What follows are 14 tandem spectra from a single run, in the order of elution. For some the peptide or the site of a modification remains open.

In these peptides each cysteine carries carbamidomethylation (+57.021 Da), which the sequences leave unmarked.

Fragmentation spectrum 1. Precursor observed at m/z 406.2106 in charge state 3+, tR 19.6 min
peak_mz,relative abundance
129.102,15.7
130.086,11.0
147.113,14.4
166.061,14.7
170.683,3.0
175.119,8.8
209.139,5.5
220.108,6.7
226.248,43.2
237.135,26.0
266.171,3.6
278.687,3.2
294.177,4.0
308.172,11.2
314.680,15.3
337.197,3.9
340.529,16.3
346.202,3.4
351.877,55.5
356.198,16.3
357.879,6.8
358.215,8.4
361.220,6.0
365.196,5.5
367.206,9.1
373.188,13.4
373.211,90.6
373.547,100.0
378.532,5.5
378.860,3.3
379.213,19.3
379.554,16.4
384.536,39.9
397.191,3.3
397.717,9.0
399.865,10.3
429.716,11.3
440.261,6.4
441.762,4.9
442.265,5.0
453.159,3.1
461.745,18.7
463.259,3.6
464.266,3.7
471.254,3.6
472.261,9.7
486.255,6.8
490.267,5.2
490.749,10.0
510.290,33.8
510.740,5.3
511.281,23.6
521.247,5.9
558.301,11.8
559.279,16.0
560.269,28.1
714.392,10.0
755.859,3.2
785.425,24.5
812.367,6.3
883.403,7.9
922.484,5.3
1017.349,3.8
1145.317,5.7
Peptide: unknown

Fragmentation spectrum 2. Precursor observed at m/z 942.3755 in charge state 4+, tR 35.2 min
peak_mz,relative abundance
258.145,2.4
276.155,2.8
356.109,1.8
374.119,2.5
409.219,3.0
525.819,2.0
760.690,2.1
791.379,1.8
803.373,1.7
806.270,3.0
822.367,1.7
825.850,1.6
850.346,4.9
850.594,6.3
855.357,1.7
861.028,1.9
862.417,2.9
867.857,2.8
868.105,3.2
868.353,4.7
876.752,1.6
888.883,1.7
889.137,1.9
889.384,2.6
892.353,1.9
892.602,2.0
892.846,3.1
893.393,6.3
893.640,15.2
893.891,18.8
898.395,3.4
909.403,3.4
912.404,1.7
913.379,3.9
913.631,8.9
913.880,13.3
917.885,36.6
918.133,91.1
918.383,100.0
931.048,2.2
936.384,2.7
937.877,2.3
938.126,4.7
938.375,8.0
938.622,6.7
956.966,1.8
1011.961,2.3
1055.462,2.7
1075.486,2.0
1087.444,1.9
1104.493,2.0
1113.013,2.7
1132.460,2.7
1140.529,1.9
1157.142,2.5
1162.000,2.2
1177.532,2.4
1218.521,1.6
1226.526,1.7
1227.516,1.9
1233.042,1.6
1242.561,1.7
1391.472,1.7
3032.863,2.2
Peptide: unassigned

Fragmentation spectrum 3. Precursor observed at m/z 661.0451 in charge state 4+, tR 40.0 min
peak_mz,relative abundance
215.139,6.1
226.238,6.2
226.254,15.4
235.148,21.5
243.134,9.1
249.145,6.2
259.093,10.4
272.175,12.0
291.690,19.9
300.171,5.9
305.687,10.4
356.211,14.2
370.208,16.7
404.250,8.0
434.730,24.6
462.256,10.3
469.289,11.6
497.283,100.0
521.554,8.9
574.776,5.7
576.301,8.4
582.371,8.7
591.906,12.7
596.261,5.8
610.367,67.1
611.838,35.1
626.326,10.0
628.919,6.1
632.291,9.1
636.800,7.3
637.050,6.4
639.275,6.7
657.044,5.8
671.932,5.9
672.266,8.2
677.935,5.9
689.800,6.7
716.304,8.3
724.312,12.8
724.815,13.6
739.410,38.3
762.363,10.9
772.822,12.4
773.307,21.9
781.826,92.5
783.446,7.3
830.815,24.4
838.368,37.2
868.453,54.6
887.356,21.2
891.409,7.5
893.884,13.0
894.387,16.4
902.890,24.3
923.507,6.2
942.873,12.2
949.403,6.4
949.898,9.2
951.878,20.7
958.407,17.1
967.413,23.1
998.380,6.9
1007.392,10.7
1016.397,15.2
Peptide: unidentified

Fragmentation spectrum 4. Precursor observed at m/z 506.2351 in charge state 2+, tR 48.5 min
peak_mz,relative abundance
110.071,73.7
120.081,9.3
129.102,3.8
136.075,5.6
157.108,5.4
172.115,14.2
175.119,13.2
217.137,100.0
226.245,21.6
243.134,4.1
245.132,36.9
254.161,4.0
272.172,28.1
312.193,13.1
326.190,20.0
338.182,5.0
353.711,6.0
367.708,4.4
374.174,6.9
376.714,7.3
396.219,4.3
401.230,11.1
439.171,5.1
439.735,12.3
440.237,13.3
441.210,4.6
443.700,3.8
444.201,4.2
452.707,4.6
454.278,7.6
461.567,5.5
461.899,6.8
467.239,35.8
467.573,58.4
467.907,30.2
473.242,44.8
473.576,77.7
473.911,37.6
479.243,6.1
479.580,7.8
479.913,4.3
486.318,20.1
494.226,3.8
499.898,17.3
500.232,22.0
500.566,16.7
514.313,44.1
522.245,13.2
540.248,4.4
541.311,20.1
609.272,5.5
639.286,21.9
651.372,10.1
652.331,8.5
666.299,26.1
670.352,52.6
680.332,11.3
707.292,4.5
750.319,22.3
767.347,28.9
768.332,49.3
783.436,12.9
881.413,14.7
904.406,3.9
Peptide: FPTVQPS(+79.97)R (long shot, 30%) or GSRRDS(+79.97)PR with an M+1 precursor (long shot, 5%)
Peak assignments for the first candidate:
120.081 → imm(F)
157.108 → y1-H2O
175.119 → y1
217.137 → a2
245.132 → b2
439.171 → y3
666.299 → y5
670.352 → b6
750.319 → y6-NH3
767.347 → y6

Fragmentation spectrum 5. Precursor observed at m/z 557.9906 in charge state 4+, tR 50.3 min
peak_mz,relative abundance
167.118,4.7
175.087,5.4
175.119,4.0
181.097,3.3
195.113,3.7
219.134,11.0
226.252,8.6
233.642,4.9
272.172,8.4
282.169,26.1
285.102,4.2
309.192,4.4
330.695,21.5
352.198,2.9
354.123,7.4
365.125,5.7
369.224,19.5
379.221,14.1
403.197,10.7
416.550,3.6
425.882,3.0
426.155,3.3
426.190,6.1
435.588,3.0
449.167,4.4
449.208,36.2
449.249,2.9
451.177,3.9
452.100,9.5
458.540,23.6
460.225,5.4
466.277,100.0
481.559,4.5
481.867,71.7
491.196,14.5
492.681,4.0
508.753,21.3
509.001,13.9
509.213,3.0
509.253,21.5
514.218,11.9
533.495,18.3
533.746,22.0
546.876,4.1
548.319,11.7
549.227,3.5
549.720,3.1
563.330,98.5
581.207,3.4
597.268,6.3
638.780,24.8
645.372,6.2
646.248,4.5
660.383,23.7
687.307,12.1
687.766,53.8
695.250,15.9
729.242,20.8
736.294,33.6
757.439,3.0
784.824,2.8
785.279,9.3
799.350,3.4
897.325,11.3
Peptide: unassigned

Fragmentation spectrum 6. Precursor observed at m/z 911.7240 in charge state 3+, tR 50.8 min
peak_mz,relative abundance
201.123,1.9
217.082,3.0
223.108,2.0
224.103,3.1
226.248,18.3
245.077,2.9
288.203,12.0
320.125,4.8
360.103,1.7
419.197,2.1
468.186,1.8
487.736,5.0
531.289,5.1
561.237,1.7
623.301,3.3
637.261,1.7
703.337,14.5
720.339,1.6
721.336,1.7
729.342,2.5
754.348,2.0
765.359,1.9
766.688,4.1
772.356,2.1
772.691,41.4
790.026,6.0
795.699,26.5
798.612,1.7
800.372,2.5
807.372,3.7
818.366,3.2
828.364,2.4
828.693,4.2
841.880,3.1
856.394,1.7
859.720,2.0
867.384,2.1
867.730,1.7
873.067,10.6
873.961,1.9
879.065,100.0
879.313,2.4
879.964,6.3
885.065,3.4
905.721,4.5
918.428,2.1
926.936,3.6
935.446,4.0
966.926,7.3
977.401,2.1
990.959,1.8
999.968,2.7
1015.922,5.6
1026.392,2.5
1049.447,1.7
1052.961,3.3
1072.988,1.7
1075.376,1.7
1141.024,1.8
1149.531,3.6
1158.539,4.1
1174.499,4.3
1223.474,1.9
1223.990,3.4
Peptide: no peptide assigned

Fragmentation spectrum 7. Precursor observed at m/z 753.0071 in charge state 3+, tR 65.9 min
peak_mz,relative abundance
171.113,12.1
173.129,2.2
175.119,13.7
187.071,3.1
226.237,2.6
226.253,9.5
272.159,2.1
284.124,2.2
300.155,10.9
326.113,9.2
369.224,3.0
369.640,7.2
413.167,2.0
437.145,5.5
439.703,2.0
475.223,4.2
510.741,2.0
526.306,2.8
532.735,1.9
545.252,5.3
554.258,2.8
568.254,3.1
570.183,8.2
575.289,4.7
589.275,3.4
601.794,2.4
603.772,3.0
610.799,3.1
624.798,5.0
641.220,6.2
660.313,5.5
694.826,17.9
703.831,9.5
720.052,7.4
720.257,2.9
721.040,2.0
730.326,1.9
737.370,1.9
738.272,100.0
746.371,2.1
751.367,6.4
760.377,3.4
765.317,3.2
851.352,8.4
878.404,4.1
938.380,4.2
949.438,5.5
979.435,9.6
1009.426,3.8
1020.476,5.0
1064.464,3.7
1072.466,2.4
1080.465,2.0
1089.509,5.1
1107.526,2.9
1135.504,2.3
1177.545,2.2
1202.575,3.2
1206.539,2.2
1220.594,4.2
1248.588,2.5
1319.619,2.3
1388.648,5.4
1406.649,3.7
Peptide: unknown

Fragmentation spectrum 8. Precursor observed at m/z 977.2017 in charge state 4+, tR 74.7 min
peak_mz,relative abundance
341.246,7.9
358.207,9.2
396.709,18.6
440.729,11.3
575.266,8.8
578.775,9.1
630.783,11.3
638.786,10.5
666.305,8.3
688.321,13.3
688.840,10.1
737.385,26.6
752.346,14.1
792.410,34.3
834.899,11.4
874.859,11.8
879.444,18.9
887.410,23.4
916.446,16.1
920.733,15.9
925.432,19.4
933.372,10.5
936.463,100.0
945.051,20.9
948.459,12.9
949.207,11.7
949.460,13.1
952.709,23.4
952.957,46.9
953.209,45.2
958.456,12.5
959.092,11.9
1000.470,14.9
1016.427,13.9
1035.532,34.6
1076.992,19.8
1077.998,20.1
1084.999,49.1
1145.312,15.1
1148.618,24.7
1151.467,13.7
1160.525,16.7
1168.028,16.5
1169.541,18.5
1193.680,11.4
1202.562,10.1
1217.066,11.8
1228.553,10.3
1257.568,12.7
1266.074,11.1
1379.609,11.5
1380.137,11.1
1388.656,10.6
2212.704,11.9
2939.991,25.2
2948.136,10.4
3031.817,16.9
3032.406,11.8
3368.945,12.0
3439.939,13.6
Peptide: unknown

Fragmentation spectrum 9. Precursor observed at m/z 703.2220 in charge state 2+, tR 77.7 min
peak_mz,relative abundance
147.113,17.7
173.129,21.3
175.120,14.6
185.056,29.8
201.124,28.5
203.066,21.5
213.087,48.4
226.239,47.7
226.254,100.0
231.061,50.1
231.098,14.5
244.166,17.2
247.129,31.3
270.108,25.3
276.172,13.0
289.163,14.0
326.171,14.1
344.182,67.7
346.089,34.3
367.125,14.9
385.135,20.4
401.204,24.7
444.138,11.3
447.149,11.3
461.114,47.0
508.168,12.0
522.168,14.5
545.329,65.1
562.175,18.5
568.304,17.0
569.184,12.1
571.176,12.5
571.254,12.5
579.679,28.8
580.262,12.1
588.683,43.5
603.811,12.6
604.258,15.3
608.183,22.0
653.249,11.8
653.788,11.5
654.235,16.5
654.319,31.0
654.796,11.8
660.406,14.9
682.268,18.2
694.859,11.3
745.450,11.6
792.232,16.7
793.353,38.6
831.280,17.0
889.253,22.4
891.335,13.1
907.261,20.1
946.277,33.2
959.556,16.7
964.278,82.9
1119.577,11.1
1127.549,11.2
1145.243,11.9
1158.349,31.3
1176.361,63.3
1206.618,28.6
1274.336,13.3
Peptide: DDDDFS(+79.97)DDGPDL (near certain, 99%)
Peak assignments:
203.066 → a2
231.061 → b2
247.129 → y2
270.108 → internal-DGP
326.171 → y3-H2O
344.182 → y3
346.089 → b3
385.135 → internal-DDGP
401.204 → y4
461.114 → b4
608.183 → b5
654.235 → prec-H3PO4++
792.232 → b7-H3PO4
907.261 → b8-H3PO4
964.278 → b9-H3PO4
1176.361 → b11-H3PO4
1274.336 → b11

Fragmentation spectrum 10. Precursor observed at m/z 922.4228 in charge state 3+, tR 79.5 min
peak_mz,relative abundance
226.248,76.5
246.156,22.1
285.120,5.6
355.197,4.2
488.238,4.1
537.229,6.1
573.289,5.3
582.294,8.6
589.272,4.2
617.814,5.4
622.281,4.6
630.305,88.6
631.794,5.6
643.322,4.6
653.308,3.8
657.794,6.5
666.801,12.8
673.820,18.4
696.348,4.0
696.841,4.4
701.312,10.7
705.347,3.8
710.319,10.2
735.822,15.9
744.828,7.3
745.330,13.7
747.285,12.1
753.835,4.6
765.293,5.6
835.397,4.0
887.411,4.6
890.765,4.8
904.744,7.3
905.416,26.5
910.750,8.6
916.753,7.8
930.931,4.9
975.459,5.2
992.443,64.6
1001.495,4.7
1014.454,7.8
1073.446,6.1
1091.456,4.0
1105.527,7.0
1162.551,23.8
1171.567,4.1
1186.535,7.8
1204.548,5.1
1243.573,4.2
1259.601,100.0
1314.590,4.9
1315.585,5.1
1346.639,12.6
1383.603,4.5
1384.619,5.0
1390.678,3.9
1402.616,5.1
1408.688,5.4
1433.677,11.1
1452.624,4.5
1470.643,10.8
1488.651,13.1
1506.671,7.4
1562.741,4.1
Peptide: unidentified

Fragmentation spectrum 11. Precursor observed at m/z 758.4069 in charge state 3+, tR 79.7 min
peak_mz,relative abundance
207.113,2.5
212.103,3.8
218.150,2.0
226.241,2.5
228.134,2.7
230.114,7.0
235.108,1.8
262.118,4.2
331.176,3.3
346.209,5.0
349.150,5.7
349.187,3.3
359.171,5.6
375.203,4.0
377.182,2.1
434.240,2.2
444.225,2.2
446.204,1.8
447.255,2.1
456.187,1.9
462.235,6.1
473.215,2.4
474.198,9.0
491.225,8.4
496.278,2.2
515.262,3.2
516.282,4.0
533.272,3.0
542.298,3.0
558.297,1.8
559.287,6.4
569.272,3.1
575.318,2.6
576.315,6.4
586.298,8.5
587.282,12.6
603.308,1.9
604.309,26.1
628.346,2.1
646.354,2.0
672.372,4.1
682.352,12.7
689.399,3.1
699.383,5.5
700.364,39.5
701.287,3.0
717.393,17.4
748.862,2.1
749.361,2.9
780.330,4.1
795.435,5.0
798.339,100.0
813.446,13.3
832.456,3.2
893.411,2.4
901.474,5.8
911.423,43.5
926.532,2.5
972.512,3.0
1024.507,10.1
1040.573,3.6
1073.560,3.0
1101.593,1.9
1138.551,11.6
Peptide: ATGSKVRAAQMEVQVAAIAVCL (very likely, 90%)
Peak assignments:
212.103 → b3-H2O
230.114 → b3
444.225 → y4-H2O
462.235 → y4
575.318 → y5
646.354 → y6
717.393 → y7

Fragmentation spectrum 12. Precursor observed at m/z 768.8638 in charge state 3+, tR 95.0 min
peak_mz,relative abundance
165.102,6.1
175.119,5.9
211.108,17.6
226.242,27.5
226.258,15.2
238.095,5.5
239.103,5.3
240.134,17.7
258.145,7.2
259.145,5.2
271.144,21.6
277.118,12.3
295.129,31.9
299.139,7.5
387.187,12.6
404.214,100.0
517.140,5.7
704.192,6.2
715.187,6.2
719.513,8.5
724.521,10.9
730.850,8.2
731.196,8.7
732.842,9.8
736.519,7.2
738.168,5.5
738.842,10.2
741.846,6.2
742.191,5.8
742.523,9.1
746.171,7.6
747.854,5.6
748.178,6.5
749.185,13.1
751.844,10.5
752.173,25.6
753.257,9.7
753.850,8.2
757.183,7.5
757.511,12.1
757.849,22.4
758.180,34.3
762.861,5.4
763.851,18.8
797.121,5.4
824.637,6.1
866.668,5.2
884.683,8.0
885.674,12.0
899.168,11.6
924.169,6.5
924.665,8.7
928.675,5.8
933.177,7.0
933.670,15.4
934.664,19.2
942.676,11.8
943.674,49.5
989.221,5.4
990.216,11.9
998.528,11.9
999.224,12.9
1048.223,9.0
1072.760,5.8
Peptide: no reliable match

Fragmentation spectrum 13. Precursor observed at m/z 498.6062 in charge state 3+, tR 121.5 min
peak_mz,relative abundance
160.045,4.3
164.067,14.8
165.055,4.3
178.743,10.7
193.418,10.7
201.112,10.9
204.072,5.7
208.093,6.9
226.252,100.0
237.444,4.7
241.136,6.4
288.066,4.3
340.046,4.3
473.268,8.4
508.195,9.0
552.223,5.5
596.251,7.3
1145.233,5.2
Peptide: no peptide assigned

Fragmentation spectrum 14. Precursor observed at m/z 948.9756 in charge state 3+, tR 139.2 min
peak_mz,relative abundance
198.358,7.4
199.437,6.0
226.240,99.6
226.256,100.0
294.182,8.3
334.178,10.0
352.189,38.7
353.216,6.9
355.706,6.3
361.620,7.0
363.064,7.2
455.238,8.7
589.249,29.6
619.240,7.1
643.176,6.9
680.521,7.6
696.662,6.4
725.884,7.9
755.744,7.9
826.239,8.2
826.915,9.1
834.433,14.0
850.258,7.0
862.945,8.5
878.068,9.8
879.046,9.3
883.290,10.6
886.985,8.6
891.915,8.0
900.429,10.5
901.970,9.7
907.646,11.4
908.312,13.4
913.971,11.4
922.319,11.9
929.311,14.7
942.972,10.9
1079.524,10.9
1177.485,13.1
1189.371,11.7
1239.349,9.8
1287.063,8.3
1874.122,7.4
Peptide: no peptide assigned

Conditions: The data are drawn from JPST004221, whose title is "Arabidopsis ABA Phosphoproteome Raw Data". The sample comes from Arabidopsis thaliana. The study tracks how the Arabidopsis phosphoproteome responds to abscisic acid over time in shoots and roots. Two-week-old wild-type Col-0 seedlings were treated with 50 µM ABA for 0, 15, 30 and 90 min, with three independent biological replicates per condition. Sample conditions: strain: Col-0; genotype: wild type; material: root; treatment: abscisic acid (ABA); dose: 50 µM; time: 0 min; extract: phosphopeptide enrichment (HAMMOC). Proteolytic enzyme: trypsin. Instrument: Q Exactive (fragmentation by HCD).